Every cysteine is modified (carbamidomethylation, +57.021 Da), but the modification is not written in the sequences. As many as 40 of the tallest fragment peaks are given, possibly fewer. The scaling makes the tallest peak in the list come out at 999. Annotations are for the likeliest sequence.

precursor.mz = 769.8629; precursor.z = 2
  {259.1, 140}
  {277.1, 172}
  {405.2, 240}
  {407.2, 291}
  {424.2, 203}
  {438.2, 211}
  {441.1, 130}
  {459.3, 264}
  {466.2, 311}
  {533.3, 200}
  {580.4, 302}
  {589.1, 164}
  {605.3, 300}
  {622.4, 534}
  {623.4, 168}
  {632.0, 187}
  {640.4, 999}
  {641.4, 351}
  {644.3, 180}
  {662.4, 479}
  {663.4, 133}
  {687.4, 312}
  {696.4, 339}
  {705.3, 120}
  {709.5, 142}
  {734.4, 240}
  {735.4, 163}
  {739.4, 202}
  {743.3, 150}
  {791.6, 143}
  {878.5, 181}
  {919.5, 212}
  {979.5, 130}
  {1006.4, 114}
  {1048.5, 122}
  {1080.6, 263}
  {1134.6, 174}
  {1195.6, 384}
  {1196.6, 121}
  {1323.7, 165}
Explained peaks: y2 +EE at 277.1; y3 +K at 405.2; y4 +K at 533.3; y5 +E at 662.4; y6 +E at 791.6; y7 +S at 878.5; y8 +T at 979.5; y9 +T at 1080.6; y10 +D at 1195.6; y11 +K at 1323.7; b4 at 459.3; b9 at 1006.4; b10 +K at 1134.6; b11(2+) +K at 632.0; b12(2+) +E at 696.4; y2-H2O at 259.1; b4-H2O at 441.1; b6-NH3 at 644.3; y5 isotope at 663.4; y10 isotope at 1196.6
Possible sequences:
- SQKDTTSEEKKEE: 0.99
Mods: none
Molecular formula: C61H103N17O29
Monoisotopic mass: 1537.7108 Da
Matched intensity: 43%
Backbone bonds with an ion: 11 of 12
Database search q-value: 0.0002
Protein match: La protein homolog (sla1, P87058)
Protein positions: 35-47
Protein's organism: Schizosaccharomyces pombe
Measured neutral mass: 1537.711 Da

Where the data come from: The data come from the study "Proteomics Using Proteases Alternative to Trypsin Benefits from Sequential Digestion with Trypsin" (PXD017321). Organism: Schizosaccharomyces pombe OY26. The sample: strain: oy26; material: whole cell lysate; extract: in-gel digest with GluC. Proteolysis: Glu-C. Note that the data were acquired on LTQ Orbitrap Elite with CID fragmentation. Fragment masses are of low resolution, good to about 0.5 m/z.